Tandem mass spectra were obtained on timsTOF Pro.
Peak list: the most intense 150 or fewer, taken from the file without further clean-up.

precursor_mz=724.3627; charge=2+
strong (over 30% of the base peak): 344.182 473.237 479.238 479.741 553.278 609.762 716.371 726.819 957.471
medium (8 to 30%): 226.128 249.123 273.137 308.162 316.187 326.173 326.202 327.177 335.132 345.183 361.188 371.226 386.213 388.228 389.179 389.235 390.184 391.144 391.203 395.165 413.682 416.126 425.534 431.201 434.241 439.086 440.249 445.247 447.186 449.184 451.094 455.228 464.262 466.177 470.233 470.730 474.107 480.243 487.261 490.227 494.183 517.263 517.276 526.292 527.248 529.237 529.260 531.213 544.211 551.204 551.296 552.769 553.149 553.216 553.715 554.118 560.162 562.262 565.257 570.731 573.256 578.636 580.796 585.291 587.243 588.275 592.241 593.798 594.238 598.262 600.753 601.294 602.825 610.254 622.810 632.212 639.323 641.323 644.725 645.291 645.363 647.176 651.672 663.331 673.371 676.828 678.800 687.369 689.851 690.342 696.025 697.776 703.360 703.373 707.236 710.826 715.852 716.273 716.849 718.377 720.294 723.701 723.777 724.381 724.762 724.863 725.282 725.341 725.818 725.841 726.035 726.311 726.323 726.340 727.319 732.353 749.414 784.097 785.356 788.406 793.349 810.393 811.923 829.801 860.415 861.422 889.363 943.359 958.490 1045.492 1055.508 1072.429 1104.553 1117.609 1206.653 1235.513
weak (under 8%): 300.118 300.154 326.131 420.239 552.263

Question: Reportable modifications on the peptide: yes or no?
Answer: No, none to report.

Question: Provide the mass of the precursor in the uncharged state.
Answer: The calculation (m/z − 1.00728) × 2 returns 1446.711 Da.

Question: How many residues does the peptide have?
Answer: Residues: 13.

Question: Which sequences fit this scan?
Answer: ELTFPGSAQEVNR - 99%

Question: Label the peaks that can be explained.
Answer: a3+ at 316.187, b3-H2O+ at 326.173, b3-H2O+ isotope at 327.177, b3+ at 344.182, b3+ isotope at 345.183, y3+ at 388.228, FPGS internal at 389.179, y9-H2O++ at 470.233, y9-H2O++ isotope at 470.730, b4-H2O+ at 473.237, y9++ at 479.238, y9++ isotope at 479.741, y9++ 2nd isotope at 480.243, y4+ at 517.276, y10++ at 552.769, parent-NH3++ at 715.852, y6+ at 716.371, b7+ at 732.353, y8+ at 860.415, y8+ isotope at 861.422, y9+ at 957.471, y10+ at 1104.553

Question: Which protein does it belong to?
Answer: Vicilin-like (LOC101510695, A0A1S2Y087, Cicer arietinum), residues 544 to 556.